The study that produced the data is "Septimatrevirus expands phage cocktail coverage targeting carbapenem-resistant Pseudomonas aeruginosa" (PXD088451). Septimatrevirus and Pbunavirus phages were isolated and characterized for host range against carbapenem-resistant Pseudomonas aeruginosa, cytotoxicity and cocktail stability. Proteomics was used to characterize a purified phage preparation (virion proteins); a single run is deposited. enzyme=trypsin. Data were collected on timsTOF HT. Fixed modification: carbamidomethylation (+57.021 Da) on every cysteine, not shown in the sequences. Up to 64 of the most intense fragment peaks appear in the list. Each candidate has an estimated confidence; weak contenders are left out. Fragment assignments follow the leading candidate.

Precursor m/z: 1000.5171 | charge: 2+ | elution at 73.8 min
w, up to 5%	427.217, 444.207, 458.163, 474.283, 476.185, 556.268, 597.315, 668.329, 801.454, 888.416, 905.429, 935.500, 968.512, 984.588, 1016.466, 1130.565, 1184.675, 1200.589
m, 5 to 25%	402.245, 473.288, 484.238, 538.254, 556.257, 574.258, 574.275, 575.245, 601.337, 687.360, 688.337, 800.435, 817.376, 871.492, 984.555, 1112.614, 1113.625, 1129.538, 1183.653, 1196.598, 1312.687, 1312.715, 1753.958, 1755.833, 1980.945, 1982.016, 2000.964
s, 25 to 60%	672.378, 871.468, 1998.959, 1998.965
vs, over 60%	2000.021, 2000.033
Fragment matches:
402.245	y3 +QVR
473.288	y4 +A
601.337	y5 +Q
672.378	y6 +A
800.435	y7 +Q
871.468	y8 +A
984.555	y9 +L
1112.614	y10 +Q
1183.653	y11 +A
1312.687	y12 +E
1753.958	y16
476.185	b4
575.245	b5 +V
688.337	b6 +L
817.376	b7 +E
888.416	b8 +A
1016.466	b9 +Q
1129.538	b10 +L
1200.589	b11 +A
458.163	b4-H2O
2000.021	precursor
444.207	internal DTQV
1113.625	y10 13C
Best hit: MDTQVLEAQLAQAQAQVR (prob. 0.99)
Modified residues: none
Precursor error: +2.0 ppm
Order not shown by the fragments: M1-D2, T3-Q4, Q16-R18